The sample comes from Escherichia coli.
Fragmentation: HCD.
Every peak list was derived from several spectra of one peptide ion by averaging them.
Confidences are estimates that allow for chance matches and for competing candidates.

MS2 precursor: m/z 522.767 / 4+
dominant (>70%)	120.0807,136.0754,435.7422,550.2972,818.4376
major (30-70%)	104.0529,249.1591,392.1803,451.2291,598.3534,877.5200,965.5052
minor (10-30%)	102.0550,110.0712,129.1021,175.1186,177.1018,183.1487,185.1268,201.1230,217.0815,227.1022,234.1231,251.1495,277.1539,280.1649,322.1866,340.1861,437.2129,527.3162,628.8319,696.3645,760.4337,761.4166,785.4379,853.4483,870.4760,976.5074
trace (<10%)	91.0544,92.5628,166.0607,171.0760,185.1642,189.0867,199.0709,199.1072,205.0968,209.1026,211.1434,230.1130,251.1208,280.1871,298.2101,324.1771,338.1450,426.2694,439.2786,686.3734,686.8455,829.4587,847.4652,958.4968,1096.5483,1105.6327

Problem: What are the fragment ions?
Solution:
185.1268: y1
298.2101: y2
426.2694: y3
527.3162: y4
598.3534: y5
761.4166: y6
818.4376: y7
965.5052: y8
251.1495: b2
322.1866: b3
451.2291: b4
550.2972: b5
324.1771: b6^2
760.4337: b7
847.4652: b8
976.5074: b9
829.4587: b8-H2O
958.4968: b9-H2O
177.1018: int(FG-CO)
183.1487: int(PL-CO)
189.0867: int(SE-CO)
199.0709: int(SE-H2O)
201.1230: int(LS)
205.0968: int(FG)
209.1026: int(HA)
211.1434: int(PL)
217.0815: int(SE)
230.1130: int(TQ)
338.1450: int(HAE)
437.2129: int(HAEV)
102.0550: imm(E)
104.0529: imm(M)
110.0712: imm(H)
120.0807: imm(F)
136.0754: imm(Y)

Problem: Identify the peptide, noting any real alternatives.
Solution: IHAEVPLSEM(ox)FGYATQLR(+10) (0.99)

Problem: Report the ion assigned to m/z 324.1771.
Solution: m/z 324.1771: b6^2, the first 6 residues (IHAEVP), charge 2+.

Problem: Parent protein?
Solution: Elongation factor G (fusA, P0A6M8), residues 654 to 671.